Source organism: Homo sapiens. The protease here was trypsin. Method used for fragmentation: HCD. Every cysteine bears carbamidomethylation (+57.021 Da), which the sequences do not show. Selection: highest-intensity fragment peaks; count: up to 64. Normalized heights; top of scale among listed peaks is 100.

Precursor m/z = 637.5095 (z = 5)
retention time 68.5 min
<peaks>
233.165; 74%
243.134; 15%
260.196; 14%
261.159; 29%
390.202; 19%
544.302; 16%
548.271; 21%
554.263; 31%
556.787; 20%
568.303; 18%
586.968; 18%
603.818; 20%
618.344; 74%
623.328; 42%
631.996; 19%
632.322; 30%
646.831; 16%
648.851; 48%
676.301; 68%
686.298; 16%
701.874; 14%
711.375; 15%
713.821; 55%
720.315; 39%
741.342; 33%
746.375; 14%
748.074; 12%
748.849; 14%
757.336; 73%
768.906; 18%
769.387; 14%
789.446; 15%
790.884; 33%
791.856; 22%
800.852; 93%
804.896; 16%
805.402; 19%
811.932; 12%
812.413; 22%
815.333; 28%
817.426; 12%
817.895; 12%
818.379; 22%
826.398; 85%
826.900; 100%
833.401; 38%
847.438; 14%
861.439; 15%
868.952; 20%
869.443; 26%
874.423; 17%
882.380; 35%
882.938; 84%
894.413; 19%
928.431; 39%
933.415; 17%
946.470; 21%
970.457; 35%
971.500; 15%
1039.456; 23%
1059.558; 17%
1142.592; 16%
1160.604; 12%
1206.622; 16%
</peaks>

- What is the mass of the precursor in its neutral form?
  Take the m/z, subtract 1.00728, multiply what remains by 5, and you get 3182.511 Da.

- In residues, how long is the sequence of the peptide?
  28 residues.

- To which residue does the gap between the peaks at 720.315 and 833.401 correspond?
  The gap is 113.086, which matches leucine or isoleucine (L/I), residue mass 113.084.

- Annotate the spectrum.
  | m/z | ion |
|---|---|
| 548.271 | y5 |
| 720.315 | y7 |
| 833.401 | y8 |
| 970.457 | y9 |
| 554.263 | y10++ |
| 713.821 | y13++ |
| 757.336 | y14++ |
| 800.852 | y15++ |
| 882.380 | y16++ |
| 894.413 | y24+++ |
| 261.159 | b2 |
| 390.202 | b3 |
| 568.303 | b9++ |
| 1206.622 | b10 |
| 603.818 | b10++ |
| 676.301 | y12-H2O++ |
| 791.856 | y15-H2O++ |
| 701.874 | b12-H2O++ |
| 233.165 | a2 |

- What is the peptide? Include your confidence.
  FLELNQYRAALTYSSGFDHHLGDQSGEK (prob. 99%)

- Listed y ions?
  y5, y7, y8, y9, y10, y13, y14, y15, y16 and y24.